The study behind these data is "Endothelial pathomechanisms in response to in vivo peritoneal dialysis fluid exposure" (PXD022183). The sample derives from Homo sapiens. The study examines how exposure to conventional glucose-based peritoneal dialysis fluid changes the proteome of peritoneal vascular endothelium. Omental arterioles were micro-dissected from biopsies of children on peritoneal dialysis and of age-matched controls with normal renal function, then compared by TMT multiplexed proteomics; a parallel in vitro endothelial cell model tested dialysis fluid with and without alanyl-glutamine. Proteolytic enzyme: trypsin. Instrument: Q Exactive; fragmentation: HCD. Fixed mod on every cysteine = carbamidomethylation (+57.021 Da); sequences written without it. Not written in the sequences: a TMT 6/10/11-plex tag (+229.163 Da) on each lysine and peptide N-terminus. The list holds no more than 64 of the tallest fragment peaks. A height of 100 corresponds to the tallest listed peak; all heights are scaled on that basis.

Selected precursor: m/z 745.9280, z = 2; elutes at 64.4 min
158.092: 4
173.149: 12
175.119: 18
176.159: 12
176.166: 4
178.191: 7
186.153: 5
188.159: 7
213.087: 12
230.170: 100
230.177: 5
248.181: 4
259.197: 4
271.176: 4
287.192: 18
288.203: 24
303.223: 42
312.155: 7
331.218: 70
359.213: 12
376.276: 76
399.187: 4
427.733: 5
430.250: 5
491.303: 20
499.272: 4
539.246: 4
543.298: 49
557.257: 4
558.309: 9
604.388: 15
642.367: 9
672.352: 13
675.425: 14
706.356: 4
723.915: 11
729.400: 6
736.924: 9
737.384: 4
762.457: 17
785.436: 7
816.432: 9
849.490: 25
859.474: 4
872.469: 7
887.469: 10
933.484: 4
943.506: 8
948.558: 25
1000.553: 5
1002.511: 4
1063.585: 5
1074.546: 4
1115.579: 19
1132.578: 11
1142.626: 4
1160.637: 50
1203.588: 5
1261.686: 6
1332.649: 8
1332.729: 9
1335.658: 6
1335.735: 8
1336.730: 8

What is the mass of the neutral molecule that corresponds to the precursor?
Using (m/z − 1.00728) × 2, the mass is 1489.841 Da.

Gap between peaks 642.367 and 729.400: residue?
The gap comes to 87.033. The residue that fits is serine (S), residue mass 87.032.

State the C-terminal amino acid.
Lysine, symbol K.

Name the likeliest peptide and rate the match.
TPDVSSALDK
Assignment confidence: 0.99

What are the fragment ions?
internal-PD (213.087) | cleaved tag (230.170) | a1 (303.223) | internal-PDV (312.155) | b1 (331.218) | y1 (376.276) | internal-PDVS (399.187) | y2 (491.303) | b3 (543.298) | internal-PDVSSA (557.257) | y3 (604.388) | b4 (642.367) | y4 (675.425) | b5 (729.400) | parent-H2O²⁺ (736.924) | y5 (762.457) | b6 (816.432) | y6 (849.490) | a7 (859.474) | b7 (887.469) | y7 (948.558) | b8 (1000.553) | y8 (1063.585) | b9 (1115.579) | y9-H2O (1142.626) | y9 (1160.637)

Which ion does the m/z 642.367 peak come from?
The peak at m/z 642.367 comes from b4, that is, the first 4 residues (TPDV), charge 1+.